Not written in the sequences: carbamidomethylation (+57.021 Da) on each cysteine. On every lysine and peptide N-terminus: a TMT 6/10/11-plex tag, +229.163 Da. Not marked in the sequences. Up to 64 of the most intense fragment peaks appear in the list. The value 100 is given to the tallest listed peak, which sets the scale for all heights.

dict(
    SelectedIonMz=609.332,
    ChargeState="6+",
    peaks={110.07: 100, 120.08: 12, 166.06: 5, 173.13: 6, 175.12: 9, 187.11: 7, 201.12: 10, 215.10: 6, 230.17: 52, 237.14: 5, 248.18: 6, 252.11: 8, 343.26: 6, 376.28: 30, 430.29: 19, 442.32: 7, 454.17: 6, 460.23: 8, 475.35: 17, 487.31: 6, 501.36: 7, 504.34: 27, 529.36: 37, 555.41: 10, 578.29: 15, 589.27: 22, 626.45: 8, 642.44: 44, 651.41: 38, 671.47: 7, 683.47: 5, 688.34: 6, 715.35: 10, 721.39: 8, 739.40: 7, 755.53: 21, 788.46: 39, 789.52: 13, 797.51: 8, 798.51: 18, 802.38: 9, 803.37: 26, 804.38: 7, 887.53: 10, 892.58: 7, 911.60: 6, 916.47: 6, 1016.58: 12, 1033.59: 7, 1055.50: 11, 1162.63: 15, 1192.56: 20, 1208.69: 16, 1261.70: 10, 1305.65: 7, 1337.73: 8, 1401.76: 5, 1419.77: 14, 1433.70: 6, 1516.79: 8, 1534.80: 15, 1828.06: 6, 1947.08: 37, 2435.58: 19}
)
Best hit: LSVLIHNSDEHKDIQSCTVEVHFQK
Est. probability: 99%
Modifications: only the fixed ones; Calculated monoisotopic mass: 3649.9495 Da; Intensity explained: 60%; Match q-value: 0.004; Source protein: Structural maintenance of chromosomes protein 4 (SMC4, Q9NTJ3); Protein positions: 142-166; Neutral mass: 3649.948 Da
Fragment assignments: Imm-H = 110.07 | Imm-F = 120.08 | internal TV-CO = 173.13 | internal SV = 187.11 | internal TV = 201.12 | cleaved tag = 230.17 | internal VH = 237.14 | internal HN = 252.11 | b1 = 343.26 | y1 = 376.28 | b2 = 430.29 | internal HNSD = 454.17 | y2-NH3 = 487.31 | a3 = 501.36 | y2 = 504.34 | b3 = 529.36 | b4 = 642.44 | y3 = 651.41 | internal DEHK = 739.40 | b5 = 755.53 | y4 = 788.46 | y5 = 887.53 | b6 = 892.58 | y6 = 1016.58 | b9 = 1208.69 | b10 = 1337.73 | b13 = 1947.08

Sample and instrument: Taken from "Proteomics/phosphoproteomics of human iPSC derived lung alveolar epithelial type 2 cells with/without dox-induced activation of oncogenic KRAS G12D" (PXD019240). Taxon: Homo sapiens. Sample details: strain: iPSC line with NKX2-1 GFP and SFTPC tdTomato reporters; material: iPSC-derived alveolar epithelial type 2 cells; genotype: doxycycline-inducible KRAS G12D in AAVS1; extract: whole proteome; tmt mix: doxycycline vs vehicle. Proteolytic enzyme: trypsin. Data were collected on Q Exactive HF-X. Peaks come from MaxQuant's processed lists, in which most multiply charged fragments are given as 1+.